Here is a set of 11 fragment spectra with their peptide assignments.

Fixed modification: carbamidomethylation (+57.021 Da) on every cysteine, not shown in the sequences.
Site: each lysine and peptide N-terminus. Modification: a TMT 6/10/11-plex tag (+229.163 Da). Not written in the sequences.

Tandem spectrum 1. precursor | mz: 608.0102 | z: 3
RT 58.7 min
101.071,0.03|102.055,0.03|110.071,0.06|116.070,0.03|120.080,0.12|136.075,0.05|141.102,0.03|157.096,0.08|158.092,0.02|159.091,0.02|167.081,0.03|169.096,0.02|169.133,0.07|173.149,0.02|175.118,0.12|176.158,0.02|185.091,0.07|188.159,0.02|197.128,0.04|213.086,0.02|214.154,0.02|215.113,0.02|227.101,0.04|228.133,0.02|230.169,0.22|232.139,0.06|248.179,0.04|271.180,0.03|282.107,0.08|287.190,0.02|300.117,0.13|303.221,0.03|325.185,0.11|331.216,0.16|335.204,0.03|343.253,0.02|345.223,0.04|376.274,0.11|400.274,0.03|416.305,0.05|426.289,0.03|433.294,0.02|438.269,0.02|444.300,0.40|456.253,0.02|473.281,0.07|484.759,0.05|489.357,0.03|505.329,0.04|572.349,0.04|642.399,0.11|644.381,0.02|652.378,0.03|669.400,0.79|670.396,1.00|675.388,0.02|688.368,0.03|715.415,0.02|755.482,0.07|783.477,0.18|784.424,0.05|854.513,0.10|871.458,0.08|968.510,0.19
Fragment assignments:
- 175.118: y1 +R
- 232.139: y2 +G
- 345.223: y3 +I
- 473.281: y4 +Q
- 572.349: y5 +V
- 669.400: y6 +P
- 335.204: y6²⁺
- 784.424: y7 +D
- 871.458: y8 +S
- 968.510: y9 +P
- 484.759: y9²⁺
- 331.216: b1 +T
- 444.300: b2 +L
- 670.396: b4 +PE
- 783.477: b5 +I
- 854.513: b6 +A
- 158.092: y1-NH3
- 215.113: y2-NH3
- 456.253: y4-NH3
- 426.289: b2-H2O
- 652.378: b4-H2O
- 303.221: a1
- 416.305: a2
- 642.399: a4
- 755.482: a5
- 141.102: int AP-CO
- 157.096: int PS-CO
- 167.081: int PS-H2O
- 169.096: int AP
- 169.133: int PV-CO
- 185.091: int PS
- 197.128: int PV
- 213.086: int DP
- 227.101: int PE
- 228.133: int VQ
- 282.107: int PSD-H2O
- 300.117: int PSD
- 325.185: int PVQ
- 438.269: int PVQI
- 101.071: imm. Q
- 102.055: imm. E
- 230.169: intact tag
Candidate sequences: {"TLPEIAPSDPVQIGR": "99%"}
Molecular formula: C78[13C]4H137N20[15N]O25
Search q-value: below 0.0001

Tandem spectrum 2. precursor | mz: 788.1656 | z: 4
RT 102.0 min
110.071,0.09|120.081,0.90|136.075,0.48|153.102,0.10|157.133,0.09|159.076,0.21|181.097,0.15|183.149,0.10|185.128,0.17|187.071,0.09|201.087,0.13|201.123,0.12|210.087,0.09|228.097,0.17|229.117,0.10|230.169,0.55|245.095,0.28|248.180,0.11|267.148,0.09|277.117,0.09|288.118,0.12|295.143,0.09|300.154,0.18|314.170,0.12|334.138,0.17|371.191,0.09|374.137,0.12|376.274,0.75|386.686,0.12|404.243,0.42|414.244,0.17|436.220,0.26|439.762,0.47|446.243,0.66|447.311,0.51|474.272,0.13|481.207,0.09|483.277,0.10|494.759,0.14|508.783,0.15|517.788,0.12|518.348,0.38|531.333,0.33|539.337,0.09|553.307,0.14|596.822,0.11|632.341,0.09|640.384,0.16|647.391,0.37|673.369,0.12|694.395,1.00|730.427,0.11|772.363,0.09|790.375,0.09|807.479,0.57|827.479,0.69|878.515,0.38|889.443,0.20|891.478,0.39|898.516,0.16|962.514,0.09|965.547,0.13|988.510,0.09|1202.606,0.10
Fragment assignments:
- 376.274: y1 +K
- 447.311: y2 +A
- 518.348: y3 +A
- 647.391: y4 +E
- 891.478: y6 +PM[Oxidation]
- 446.243: y6²⁺
- 962.514: y7 +A
- 531.333: b3 +TSL
- 694.395: b4 +Y
- 807.479: b5 +L
- 878.515: b6 +A
- 965.547: b7 +S
- 730.427: y5-CH4SO
- 827.479: y6-CH4SO
- 414.244: y6-CH4SO²⁺
- 898.516: y7-CH4SO
- 157.133: int LA-CO
- 159.076: int AS
- 185.128: int LA
- 187.071: int AD
- 201.087: int AE
- 201.123: int SL
- 229.117: int DI
- 245.095: int PM[Oxidation]
- 267.148: int FF-CO
- 277.117: int EF
- 288.118: int SAE
- 295.143: int FF
- 300.154: int ADI
- 334.138: int FAD
- 371.191: int ADIA
- 374.137: int PM[Oxidation]E
- 481.207: int FFAD
- 120.081: imm. F
- 136.075: imm. Y
- 230.169: intact tag
Candidate sequences: {"TSLYLASSASAEFFADIALAPM[Oxidation]EAAK": "90%"}
Molecular formula: C137[13C]8H227N29[15N]2O44S
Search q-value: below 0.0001

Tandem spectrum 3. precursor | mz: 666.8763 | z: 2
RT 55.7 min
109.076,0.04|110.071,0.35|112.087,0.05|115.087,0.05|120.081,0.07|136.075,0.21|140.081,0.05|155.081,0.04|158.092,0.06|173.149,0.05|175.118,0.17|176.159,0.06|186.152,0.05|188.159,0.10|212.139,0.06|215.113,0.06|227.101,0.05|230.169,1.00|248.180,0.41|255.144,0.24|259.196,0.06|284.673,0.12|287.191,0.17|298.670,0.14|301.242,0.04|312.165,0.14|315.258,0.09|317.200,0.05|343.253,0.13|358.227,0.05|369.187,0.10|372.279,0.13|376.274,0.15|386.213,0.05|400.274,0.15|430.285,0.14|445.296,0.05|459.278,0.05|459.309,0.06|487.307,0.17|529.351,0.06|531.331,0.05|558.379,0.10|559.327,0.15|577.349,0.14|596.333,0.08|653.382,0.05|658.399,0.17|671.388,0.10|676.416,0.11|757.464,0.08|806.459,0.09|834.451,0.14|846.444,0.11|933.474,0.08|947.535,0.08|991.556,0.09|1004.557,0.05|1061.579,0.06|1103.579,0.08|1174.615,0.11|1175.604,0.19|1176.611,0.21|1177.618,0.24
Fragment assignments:
- 175.118: y1 +R
- 386.213: y4 +GGP
- 846.444: y8
- 933.474: y9 +S
- 287.191: b1 +G
- 400.274: b2 +L
- 487.307: b3 +S
- 671.388: b5 +PS
- 834.451: b6 +Y
- 947.535: b7 +L
- 1004.557: b8 +G
- 1061.579: b9 +G
- 158.092: y1-NH3
- 255.144: y2-NH3
- 312.165: y3-NH3
- 369.187: y4-NH3
- 653.382: b5-H2O
- 259.196: a1
- 372.279: a2
- 459.309: a3
- 806.459: a6
- 112.087: imm. R-NH3
- 136.075: imm. Y
- 230.169: intact tag
Candidate sequences: {"GLSPSYLGGPR": "99%"}
Molecular formula: C57[13C]4H98N15[15N]O17
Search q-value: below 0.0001

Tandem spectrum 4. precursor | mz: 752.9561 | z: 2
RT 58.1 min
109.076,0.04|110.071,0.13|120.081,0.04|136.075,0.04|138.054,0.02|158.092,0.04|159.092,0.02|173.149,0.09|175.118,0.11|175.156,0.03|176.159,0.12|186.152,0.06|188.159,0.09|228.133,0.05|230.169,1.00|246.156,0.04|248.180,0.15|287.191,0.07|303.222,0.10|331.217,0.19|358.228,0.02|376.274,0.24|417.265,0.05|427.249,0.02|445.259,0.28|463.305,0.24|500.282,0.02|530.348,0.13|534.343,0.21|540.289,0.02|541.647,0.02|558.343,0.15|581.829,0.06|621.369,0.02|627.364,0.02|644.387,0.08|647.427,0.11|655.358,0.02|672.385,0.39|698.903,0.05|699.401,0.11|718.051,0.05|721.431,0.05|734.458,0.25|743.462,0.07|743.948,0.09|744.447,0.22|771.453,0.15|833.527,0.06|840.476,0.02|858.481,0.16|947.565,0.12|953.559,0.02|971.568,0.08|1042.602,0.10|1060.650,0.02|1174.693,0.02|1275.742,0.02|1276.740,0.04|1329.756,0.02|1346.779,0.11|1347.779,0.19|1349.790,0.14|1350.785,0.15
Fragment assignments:
- 376.274: y1 +K
- 463.305: y2 +S
- 534.343: y3 +A
- 647.427: y4 +L
- 734.458: y5 +S
- 833.527: y6 +V
- 417.265: y6²⁺
- 947.565: y7 +N
- 1060.650: y8 +L
- 1174.693: y9 +N
- 331.217: b1 +T
- 445.259: b2 +N
- 558.343: b3 +L
- 672.385: b4 +N
- 771.453: b5 +V
- 858.481: b6 +S
- 971.568: b7 +L
- 1042.602: b8 +A
- 427.249: b2-H2O
- 655.358: b4-NH3
- 840.476: b6-H2O
- 953.559: b7-H2O
- 303.222: a1
- 530.348: a3
- 644.387: a4
- 743.462: a5
- 743.948: parent-H2O²⁺
- 744.447: parent-NH3²⁺
- 228.133: int NL
- 230.169: intact tag
Candidate sequences: {"TNLNVSLASK": "99%"}
Molecular formula: C60[13C]8H119N15[15N]2O20
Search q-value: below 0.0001

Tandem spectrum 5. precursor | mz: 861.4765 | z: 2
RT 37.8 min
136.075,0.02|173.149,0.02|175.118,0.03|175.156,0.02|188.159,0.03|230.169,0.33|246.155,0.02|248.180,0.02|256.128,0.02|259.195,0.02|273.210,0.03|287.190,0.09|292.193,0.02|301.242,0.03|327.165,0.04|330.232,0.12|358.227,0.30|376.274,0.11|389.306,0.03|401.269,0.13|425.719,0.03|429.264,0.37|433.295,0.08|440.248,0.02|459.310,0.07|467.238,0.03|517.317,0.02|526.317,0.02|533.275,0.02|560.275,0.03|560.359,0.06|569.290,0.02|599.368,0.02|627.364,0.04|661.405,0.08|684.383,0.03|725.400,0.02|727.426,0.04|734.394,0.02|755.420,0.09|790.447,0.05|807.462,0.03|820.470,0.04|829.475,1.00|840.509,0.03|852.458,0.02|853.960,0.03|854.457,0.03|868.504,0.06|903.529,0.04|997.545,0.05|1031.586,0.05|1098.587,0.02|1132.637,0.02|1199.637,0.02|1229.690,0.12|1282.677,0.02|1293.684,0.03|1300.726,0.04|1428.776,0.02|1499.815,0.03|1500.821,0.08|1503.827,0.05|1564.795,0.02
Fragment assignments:
- 376.274: y1 +K
- 725.400: y4 +TTM[Oxidation]
- 1293.684: y10
- 287.190: b1 +G
- 358.227: b2 +A
- 429.264: b3 +A
- 526.317: b4 +P
- 627.364: b5 +T
- 684.383: b6 +G
- 755.420: b7 +A
- 868.504: b8 +I
- 997.545: b9 +E
- 1098.587: b10 +T
- 1199.637: b11 +T
- 459.310: y2-CH4SO
- 560.359: y3-CH4SO
- 661.405: y4-CH4SO
- 790.447: y5-CH4SO
- 903.529: y6-CH4SO
- 1031.586: y8-CH4SO
- 1132.637: y9-CH4SO
- 1229.690: y10-CH4SO
- 1300.726: y11-CH4SO
- 1282.677: b12-CH4SO
- 259.195: a1
- 330.232: a2
- 401.269: a3
- 599.368: a5
- 727.426: a7
- 840.509: a8
- 829.475: parent-CH4SO²⁺
- 256.128: int PTG
- 327.165: int APTG
- 440.248: int PTGAI
- 569.290: int PTGAIE
- 230.169: intact tag
Candidate sequences: {"GAAPTGAIETTM[Oxidation]K": "99%"}
Molecular formula: C68[13C]8H130N16[15N]2O24S
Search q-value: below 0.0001

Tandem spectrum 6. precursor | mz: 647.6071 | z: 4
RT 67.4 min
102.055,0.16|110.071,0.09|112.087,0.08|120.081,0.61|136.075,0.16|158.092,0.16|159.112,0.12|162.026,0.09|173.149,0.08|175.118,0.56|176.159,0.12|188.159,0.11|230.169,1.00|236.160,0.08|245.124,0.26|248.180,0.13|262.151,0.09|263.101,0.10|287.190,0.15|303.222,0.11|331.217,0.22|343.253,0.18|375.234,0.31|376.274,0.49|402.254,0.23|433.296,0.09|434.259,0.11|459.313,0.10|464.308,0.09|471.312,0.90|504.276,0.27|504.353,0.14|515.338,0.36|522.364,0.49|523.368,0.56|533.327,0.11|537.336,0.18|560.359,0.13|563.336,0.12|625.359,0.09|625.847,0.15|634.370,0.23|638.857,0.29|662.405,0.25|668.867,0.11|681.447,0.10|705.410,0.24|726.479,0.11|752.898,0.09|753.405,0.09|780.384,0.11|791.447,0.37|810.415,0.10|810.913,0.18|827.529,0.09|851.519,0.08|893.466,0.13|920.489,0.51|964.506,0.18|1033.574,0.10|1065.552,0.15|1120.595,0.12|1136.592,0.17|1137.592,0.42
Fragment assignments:
- 175.118: y1 +R
- 726.479: y4 +PKP
- 827.529: y5 +T
- 537.336: y7²⁺ +FV
- 752.898: y11²⁺
- 810.415: y12²⁺ +D
- 343.253: b1 +L
- 471.312: b2 +Q
- 681.447: b4 +PL
- 158.092: y1-NH3
- 851.519: b6-H2O
- 112.087: imm. R-NH3
- 120.081: imm. F
- 230.169: intact tag
- 753.405: y11²⁺+i
- 810.913: y12²⁺+i
Candidate sequences: {"LQPLTSVDSDNDFVTPKPR": "99%"}
Molecular formula: C109[13C]8H189N27[15N]2O36
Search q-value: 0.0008

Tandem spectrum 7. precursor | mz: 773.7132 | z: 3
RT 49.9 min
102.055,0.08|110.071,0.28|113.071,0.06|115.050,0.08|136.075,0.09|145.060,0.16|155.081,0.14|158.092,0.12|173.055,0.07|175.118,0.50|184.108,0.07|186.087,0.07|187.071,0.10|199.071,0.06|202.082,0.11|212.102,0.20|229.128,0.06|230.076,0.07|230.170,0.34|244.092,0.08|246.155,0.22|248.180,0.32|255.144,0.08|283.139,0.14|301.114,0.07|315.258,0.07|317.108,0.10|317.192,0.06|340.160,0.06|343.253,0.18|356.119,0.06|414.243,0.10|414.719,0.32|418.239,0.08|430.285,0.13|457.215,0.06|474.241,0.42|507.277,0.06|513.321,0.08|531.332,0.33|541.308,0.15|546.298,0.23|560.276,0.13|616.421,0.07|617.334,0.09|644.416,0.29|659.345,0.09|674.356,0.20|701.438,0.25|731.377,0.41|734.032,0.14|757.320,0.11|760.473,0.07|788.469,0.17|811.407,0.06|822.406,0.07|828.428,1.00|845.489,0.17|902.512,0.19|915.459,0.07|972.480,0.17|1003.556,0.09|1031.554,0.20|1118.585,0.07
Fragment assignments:
- 175.118: y1 +R
- 246.155: y2 +A
- 317.192: y3 +A
- 418.239: y4 +T
- 546.298: y6 +GA
- 617.334: y7 +A
- 674.356: y8 +G
- 731.377: y9 +G
- 828.428: y10 +P
- 414.719: y10²⁺
- 915.459: y11 +S
- 972.480: y12 +G
- 343.253: b1 +L
- 430.285: b2 +S
- 531.332: b3 +T
- 644.416: b4 +L
- 701.438: b5 +G
- 788.469: b6 +S
- 845.489: b7 +G
- 902.512: b8 +G
- 1031.554: b9 +E
- 1118.585: b10 +S
- 158.092: y1-NH3
- 229.128: y2-NH3
- 811.407: y10-NH3
- 513.321: b3-H2O
- 315.258: a1
- 616.421: a4
- 760.473: a6
- 1003.556: a9
- 115.050: int GG
- 145.060: int GS
- 155.081: int PG
- 173.055: int GD
- 186.087: int GGA
- 187.071: int GE
- 202.082: int GSG
- 212.102: int PGG
- 230.076: int GGD
- 244.092: int GGE
- 283.139: int PGGA
- 317.108: int SGGD
- 340.160: int PGGAG
- 102.055: imm. E
- 230.170: intact tag
Candidate sequences: {"LSTLGSGGESGGDGSPGGAGATAAR": "99%"}
Molecular formula: C90[13C]4H156N29[15N]O38
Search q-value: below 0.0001

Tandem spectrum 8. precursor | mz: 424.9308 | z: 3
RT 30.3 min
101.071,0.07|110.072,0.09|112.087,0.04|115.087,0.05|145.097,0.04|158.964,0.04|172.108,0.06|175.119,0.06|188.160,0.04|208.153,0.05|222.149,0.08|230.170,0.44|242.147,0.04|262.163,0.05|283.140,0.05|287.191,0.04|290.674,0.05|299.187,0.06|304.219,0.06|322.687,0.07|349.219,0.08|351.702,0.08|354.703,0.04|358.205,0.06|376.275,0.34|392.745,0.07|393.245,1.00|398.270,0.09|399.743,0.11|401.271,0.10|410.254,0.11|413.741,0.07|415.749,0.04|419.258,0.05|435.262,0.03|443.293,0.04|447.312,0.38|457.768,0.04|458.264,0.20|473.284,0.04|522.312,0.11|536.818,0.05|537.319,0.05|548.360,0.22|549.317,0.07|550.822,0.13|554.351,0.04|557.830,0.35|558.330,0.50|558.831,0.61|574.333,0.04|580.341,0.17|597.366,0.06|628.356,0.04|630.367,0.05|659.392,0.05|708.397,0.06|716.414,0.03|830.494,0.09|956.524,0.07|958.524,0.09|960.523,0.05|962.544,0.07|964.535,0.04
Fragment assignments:
- 376.275: y1 +K
- 447.312: y2 +A
- 548.360: y3 +T
- 830.494: y6 +PGQ
- 415.749: y6²⁺
- 287.191: b1 +G
- 443.293: b2 +R
- 222.149: b2²⁺
- 597.366: b4 +PG
- 299.187: b4²⁺
- 413.741: b6²⁺ +QT
- 659.392: y4-NH3
- 716.414: y5-NH3
- 262.163: b3-NH3²⁺
- 580.341: b4-NH3
- 290.674: b4-NH3²⁺
- 708.397: b5-NH3
- 354.703: b5-NH3²⁺
- 419.258: parent-NH3³⁺
- 283.140: int PGQ
- 101.071: imm. Q
- 112.087: imm. R-NH3
- 230.170: intact tag
Candidate sequences: {"GRPGQTAK": "99%"}
Molecular formula: C49[13C]8H99N15[15N]2O15
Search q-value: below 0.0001

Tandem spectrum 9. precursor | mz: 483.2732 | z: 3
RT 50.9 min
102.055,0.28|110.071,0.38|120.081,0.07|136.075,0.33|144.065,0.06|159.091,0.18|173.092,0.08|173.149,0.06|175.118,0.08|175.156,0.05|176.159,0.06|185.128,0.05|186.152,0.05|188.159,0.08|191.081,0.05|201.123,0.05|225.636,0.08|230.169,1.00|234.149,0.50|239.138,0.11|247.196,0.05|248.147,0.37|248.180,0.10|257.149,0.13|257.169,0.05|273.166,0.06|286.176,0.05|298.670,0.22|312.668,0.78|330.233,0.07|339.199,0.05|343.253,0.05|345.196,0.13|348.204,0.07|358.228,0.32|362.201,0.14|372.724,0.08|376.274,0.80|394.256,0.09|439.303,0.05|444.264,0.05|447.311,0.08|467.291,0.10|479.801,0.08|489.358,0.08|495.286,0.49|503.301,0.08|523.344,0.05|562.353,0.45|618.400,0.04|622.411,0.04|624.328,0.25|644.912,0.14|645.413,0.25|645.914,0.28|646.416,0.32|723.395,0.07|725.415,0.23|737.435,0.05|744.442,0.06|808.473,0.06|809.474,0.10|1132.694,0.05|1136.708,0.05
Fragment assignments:
- 376.274: y1 +K
- 562.353: y2 +W
- 725.415: y3 +Y
- 358.228: b1 +Q
- 495.286: b2 +H
- 248.147: b2²⁺
- 624.328: b3 +E
- 312.668: b3²⁺
- 723.395: b4 +V
- 362.201: b4²⁺
- 273.166: y2-NH3²⁺
- 239.138: b2-H2O²⁺
- 330.233: a1
- 467.291: a2
- 102.055: imm. E
- 110.071: imm. H
- 136.075: imm. Y
- 159.091: imm. W
- 230.169: intact tag
Candidate sequences: {"QHEVYWK": "99%"}
Molecular formula: C63[13C]8H104N14[15N]2O16
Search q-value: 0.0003

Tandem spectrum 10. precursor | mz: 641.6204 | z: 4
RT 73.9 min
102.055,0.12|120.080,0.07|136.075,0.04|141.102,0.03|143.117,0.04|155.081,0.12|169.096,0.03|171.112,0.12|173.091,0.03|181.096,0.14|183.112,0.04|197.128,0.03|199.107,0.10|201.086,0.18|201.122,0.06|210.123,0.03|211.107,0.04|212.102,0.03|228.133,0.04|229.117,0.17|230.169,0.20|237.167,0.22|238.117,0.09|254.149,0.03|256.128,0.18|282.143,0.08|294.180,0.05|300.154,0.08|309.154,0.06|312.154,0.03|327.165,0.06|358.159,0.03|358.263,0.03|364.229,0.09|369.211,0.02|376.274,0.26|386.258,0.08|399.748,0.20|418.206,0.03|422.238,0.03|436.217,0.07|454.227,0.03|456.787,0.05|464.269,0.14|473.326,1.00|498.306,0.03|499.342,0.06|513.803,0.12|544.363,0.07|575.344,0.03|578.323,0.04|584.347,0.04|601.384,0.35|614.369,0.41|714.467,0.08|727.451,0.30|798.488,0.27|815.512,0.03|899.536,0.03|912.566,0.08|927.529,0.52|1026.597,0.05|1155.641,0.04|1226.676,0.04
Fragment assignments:
- 376.274: y1 +K
- 473.326: y2 +P
- 237.167: y2²⁺
- 544.363: y3 +A
- 601.384: y4 +G
- 714.467: y5 +I
- 815.512: y6 +T
- 912.566: y7 +P
- 456.787: y7²⁺
- 584.347: y10²⁺ +PGT
- 386.258: b2 +GV
- 499.342: b3 +I
- 614.369: b4 +D
- 727.451: b5 +L
- 798.488: b6 +A
- 927.529: b7 +E
- 1026.597: b8 +V
- 1155.641: b9 +E
- 1226.676: b10 +A
- 399.748: y6-NH3²⁺
- 498.306: y8-H2O²⁺
- 575.344: y10-H2O²⁺
- 358.263: a2
- 899.536: a7
- 141.102: int AP-CO
- 143.117: int AV-CO
- 155.081: int PG
- 169.096: int AP
- 171.112: int AV
- 173.091: int AE-CO
- 181.096: int TP-H2O
- 199.107: int TP
- 201.086: int AE
- 201.122: int ID-CO
- 229.117: int ID
- 238.117: int PGT-H2O
- 256.128: int PGT
- 300.154: int DLA
- 327.165: int APGT
- 358.159: int EVE
- 369.211: int PTIG
- 454.227: int PGTPT
- 102.055: imm. E
- 230.169: intact tag
Candidate sequences: {"GVIDLAEVEAVAPGTPTIGAPK": "99%"}
Molecular formula: C110[13C]8H197N25[15N]2O35
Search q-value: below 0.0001

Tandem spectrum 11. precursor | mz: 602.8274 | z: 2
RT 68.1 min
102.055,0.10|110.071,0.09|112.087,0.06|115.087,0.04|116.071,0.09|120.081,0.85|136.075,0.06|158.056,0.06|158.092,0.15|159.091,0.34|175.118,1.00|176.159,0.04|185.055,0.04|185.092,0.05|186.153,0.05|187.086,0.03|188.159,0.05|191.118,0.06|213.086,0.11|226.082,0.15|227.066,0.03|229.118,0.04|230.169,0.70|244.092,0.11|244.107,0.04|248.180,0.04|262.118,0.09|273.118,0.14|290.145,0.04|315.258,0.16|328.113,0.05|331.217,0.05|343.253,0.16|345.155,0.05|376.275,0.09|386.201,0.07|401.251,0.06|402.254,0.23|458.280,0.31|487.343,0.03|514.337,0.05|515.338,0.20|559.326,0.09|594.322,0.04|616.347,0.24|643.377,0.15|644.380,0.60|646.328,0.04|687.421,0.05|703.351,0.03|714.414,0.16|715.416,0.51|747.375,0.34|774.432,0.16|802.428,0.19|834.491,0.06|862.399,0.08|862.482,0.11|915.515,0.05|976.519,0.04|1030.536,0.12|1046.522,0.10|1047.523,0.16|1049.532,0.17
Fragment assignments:
- 175.118: y1 +R
- 290.145: y2 +D
- 646.328: y5 +GWL
- 747.375: y6 +T
- 862.399: y7 +D
- 343.253: b1 +I
- 458.280: b2 +D
- 559.326: b3 +T
- 616.347: b4 +G
- 802.428: b5 +W
- 915.515: b6 +L
- 1030.536: b7 +D
- 158.092: y1-NH3
- 273.118: y2-NH3
- 386.201: y3-NH3
- 315.258: a1
- 774.432: a5
- 345.155: int TGW
- 112.087: imm. R-NH3
- 159.091: imm. W
- 230.169: intact tag
Candidate sequences: {"IDTGWLDR": "99%"}
Molecular formula: C51[13C]4H86N13[15N]O16
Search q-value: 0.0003

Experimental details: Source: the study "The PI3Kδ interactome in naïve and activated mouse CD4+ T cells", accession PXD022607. The sample was taken from Mus musculus. Sample details: material: CD4+ T cell blasts; extract: streptavidin affinity purification; mixed: p110δ-AviTag vs control pull-down, unstimulated vs TCR-stimulated. Enzyme: trypsin. The measurements used Q Exactive Plus as the mass spectrometer and HCD for fragmentation.